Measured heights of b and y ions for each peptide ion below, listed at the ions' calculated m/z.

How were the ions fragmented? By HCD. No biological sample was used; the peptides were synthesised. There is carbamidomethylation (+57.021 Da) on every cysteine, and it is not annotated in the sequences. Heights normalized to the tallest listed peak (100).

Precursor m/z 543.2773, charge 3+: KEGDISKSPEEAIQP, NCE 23
756.881 Th / 100 [b14²⁺]
543.277 Th / 80 [b5]
116.071 Th / 78 [y1]
636.309 Th / 75 [b12²⁺]
692.851 Th / 66 [b13²⁺]
600.791 Th / 12 [b11²⁺]
244.129 Th / 5 [y2]
630.309 Th / 3 [b6]
430.193 Th / 2 [b4]
536.269 Th / 2 [b10²⁺]
845.436 Th / 1 [b8]

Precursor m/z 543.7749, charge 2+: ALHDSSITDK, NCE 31
451.714 Th / 100 [y8²⁺]
765.362 Th / 33 [y7]
902.421 Th / 21 [y8]
147.113 Th / 17 [y1]
322.187 Th / 12 [b3]
650.336 Th / 12 [y6]
508.256 Th / 11 [y9²⁺]
363.187 Th / 9 [y3]
262.140 Th / 8 [y2]
437.214 Th / 7 [b4]
524.246 Th / 3 [b5]
940.437 Th / 3 [b9]
611.278 Th / 2 [b6]
185.128 Th / 2 [b2]

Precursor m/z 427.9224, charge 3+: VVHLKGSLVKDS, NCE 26
542.311 Th / 100 [y10²⁺]
591.846 Th / 20 [y11²⁺]
199.144 Th / 19 [b2]
473.782 Th / 15 [y9²⁺]
349.172 Th / 14 [y3]
448.240 Th / 12 [y4]
336.203 Th / 11 [b3]
106.050 Th / 6 [y1]
221.077 Th / 5 [y2]
705.378 Th / 5 [y7]
833.473 Th / 5 [y8]
417.240 Th / 4 [y8²⁺]
417.763 Th / 3 [b8²⁺]
561.324 Th / 3 [y5]
289.195 Th / 3 [b5²⁺]
834.520 Th / 3 [b8]
361.221 Th / 2 [b7²⁺]
946.557 Th / 2 [y9]
588.859 Th / 2 [b11²⁺]
281.166 Th / 2 [y5²⁺]
577.382 Th / 1 [b5]
648.356 Th / 1 [y6]
531.345 Th / 1 [b10²⁺]
933.588 Th / 1 [b9]
467.298 Th / 1 [b9²⁺]
317.705 Th / 1 [b6²⁺]
634.404 Th / 1 [b6]
324.682 Th / 1 [y6²⁺]
353.193 Th / 1 [y7²⁺]
721.436 Th / 1 [b7]
224.624 Th / 1 [y4²⁺]

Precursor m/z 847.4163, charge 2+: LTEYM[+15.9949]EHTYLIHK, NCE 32
284.172 Th / 100 [y2]
1297.577 Th / 35 [b10]
1410.661 Th / 28 [b11]
215.139 Th / 24 [b2]
1184.493 Th / 22 [b9]
911.510 Th / 22 [y7]
675.829 Th / 22 [y10²⁺]
774.451 Th / 22 [y6]
1040.552 Th / 21 [y8]
397.256 Th / 20 [y3]
511.218 Th / 16 [b8²⁺]
510.340 Th / 16 [y4]
147.113 Th / 15 [y1]
673.403 Th / 15 [y5]
344.182 Th / 13 [b3]
790.874 Th / 13 [y12²⁺]
1187.588 Th / 12 [y9]
740.350 Th / 12 [y11²⁺]
1350.651 Th / 11 [y10]
1021.430 Th / 11 [b8]
920.382 Th / 7 [b7]
1479.694 Th / 7 [y11]
507.245 Th / 7 [b4]
456.259 Th / 5 [y7²⁺]

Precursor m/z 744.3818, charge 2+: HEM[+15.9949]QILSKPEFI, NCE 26
505.266 Th / 100 [y4]
983.498 Th / 71 [b8]
768.371 Th / 58 [b6]
678.834 Th / 43 [b11²⁺]
267.109 Th / 43 [b2]
655.287 Th / 38 [b5]
605.300 Th / 31 [b10²⁺]
855.403 Th / 29 [b7]
720.393 Th / 28 [y6]
833.477 Th / 26 [y7]
1221.655 Th / 22 [y10]
633.361 Th / 17 [y5]
279.170 Th / 16 [y2]
542.203 Th / 15 [b4]
1350.697 Th / 9 [y11]
946.561 Th / 8 [y8]
540.779 Th / 8 [b9²⁺]
414.144 Th / 6 [b3]
1074.619 Th / 6 [y9]
1209.593 Th / 5 [b10]
675.852 Th / 4 [y11²⁺]
408.213 Th / 2 [y3]
611.331 Th / 1 [y10²⁺]
132.102 Th / 1 [y1]

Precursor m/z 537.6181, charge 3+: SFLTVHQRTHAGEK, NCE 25
688.873 Th / 100 [y12²⁺]
632.331 Th / 53 [y11²⁺]
235.108 Th / 24 [b2]
532.273 Th / 14 [y9²⁺]
581.807 Th / 12 [y10²⁺]
732.871 Th / 6 [b13²⁺]
147.113 Th / 6 [y1]
348.192 Th / 5 [b3]
642.321 Th / 5 [y6]
762.408 Th / 4 [y13²⁺]
463.744 Th / 2 [y8²⁺]
404.214 Th / 2 [y4]
604.320 Th / 2 [b10²⁺]
333.177 Th / 2 [y3]

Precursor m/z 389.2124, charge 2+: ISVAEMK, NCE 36
278.153 Th / 100 [y2]
147.113 Th / 61 [y1]
664.333 Th / 49 [y6]
478.233 Th / 47 [y4]
577.301 Th / 21 [y5]
201.123 Th / 17 [b2]
407.196 Th / 17 [y3]

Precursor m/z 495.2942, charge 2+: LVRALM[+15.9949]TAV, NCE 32
801.465 Th / 100 [b7]
700.417 Th / 88 [b6]
350.712 Th / 77 [b6²⁺]
553.382 Th / 74 [b5]
118.086 Th / 45 [y1]
872.502 Th / 44 [b8]
401.236 Th / 41 [b7²⁺]
189.123 Th / 36 [y2]
440.298 Th / 17 [b4]
213.160 Th / 15 [b2]
777.429 Th / 14 [y7]
277.195 Th / 11 [b5²⁺]
876.497 Th / 5 [y8]
290.171 Th / 5 [y3]
436.755 Th / 3 [b8²⁺]

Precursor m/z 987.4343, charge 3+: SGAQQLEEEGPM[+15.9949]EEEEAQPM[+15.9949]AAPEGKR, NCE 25
486.750 Th / 100 [y9²⁺]
994.938 Th / 72 [y18²⁺]
972.493 Th / 71 [y9]
1188.502 Th / 62 [y21²⁺]
1245.044 Th / 49 [y22²⁺]
586.331 Th / 47 [y5]
344.156 Th / 37 [b4]
585.299 Th / 35 [b6]
1123.981 Th / 35 [y20²⁺]
472.215 Th / 34 [b5]
1059.459 Th / 32 [y19²⁺]
966.427 Th / 28 [y17²⁺]
1309.073 Th / 24 [y23²⁺]
216.098 Th / 22 [b3]
714.342 Th / 20 [b7]
657.368 Th / 15 [y6]
843.384 Th / 13 [b8]
715.341 Th / 12 [y13²⁺]
1100.552 Th / 10 [y10]
175.119 Th / 9 [y1]
145.061 Th / 8 [b2]
728.405 Th / 8 [y7]
360.235 Th / 8 [y3]
1029.448 Th / 7 [b10]
1171.589 Th / 7 [y11]
844.383 Th / 7 [y15²⁺]
875.440 Th / 6 [y8]
550.779 Th / 4 [y10²⁺]
650.819 Th / 4 [y12²⁺]
779.862 Th / 3 [y14²⁺]
1988.803 Th / 3 [b18]
1988.869 Th / 3 [y18]

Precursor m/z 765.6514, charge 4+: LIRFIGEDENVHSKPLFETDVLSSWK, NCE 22
709.041 Th / 100 [b18³⁺]
706.029 Th / 91 [y18³⁺]
781.066 Th / 87 [b20³⁺]
742.723 Th / 78 [b19³⁺]
744.371 Th / 76 [y19³⁺]
834.436 Th / 67 [y7]
935.483 Th / 65 [y8]
887.462 Th / 64 [y15²⁺]
620.340 Th / 58 [y5]
591.977 Th / 48 [y15³⁺]
507.256 Th / 46 [y4]
814.088 Th / 46 [b21³⁺]
712.370 Th / 39 [b12²⁺]
147.113 Th / 36 [y1]
944.520 Th / 36 [b8]
666.027 Th / 34 [b17³⁺]
719.409 Th / 33 [y6]
643.841 Th / 32 [b11²⁺]
818.933 Th / 32 [y14²⁺]
851.783 Th / 25 [b22³⁺]
594.306 Th / 24 [b10²⁺]
617.004 Th / 21 [b16³⁺]
1064.526 Th / 21 [y9]
819.934 Th / 20 [b14²⁺]
663.014 Th / 20 [y17³⁺]
755.886 Th / 17 [b13²⁺]
606.301 Th / 15 [y10²⁺]
625.000 Th / 15 [y16³⁺]
420.224 Th / 15 [y3]
468.245 Th / 15 [y8²⁺]
227.175 Th / 13 [b2]
333.192 Th / 12 [y2]

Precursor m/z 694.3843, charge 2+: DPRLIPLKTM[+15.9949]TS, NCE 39
636.871 Th / 100 [y11²⁺]
207.098 Th / 86 [y2]
793.412 Th / 49 [y7]
595.356 Th / 45 [b5]
354.133 Th / 35 [y3]
583.276 Th / 35 [y5]
106.050 Th / 32 [y1]
805.493 Th / 25 [b7]
455.181 Th / 23 [y4]
482.272 Th / 18 [b4]
346.708 Th / 16 [b6²⁺]
213.087 Th / 13 [b2]
369.188 Th / 12 [b3]
696.360 Th / 8 [y6]
933.588 Th / 7 [b8]